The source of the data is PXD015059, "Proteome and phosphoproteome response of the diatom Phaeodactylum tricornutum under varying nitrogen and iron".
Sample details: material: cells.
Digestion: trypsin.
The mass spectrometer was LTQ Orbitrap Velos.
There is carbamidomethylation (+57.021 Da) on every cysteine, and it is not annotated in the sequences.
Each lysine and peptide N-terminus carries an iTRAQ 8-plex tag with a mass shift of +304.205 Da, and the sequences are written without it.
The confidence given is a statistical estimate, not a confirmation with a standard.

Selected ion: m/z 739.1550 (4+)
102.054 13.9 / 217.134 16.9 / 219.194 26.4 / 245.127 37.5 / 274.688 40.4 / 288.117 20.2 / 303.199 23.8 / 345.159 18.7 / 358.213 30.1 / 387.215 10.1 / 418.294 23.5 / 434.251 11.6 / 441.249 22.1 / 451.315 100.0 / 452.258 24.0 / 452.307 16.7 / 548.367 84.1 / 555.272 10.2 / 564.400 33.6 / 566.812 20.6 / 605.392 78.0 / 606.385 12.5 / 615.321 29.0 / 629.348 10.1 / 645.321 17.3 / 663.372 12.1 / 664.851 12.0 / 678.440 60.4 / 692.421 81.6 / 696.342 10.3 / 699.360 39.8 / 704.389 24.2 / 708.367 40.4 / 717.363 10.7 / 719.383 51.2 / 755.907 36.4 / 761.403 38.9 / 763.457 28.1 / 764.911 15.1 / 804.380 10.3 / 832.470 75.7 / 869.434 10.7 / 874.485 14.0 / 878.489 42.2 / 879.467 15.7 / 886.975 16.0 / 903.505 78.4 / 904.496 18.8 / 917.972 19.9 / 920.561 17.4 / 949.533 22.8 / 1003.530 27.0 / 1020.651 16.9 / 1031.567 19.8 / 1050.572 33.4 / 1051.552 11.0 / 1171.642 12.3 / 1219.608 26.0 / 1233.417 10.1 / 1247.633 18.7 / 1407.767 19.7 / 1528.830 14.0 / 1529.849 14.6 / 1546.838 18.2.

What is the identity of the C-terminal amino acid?
Lysine (K).

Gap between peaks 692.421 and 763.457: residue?
The separation is 71.036, consistent with alanine (A) at residue mass 71.037.

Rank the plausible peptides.
1. ELDGLAQTDVSLPFITADASGPK	very strong, 99%

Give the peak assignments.
102.054 (imm. E), 217.134 (PF-CO internal), 245.127 (PF internal), 274.688 (y2++), 288.117 (TAD internal), 303.199 (y3++), 358.213 (LPF internal), 434.251 (b1), 451.315 (y1), 548.367 (y2), 605.392 (y3), 645.321 (PFITAD internal), 692.421 (y4), 704.389 (y11++), 719.383 (b4), 763.457 (y5), 832.470 (b5), 878.489 (y6), 903.505 (b6), 949.533 (y7), 1031.567 (b7), 1050.572 (y8), 1247.633 (b9), 1407.767 (y11), 1528.830 (b12-H2O), 1546.838 (b12)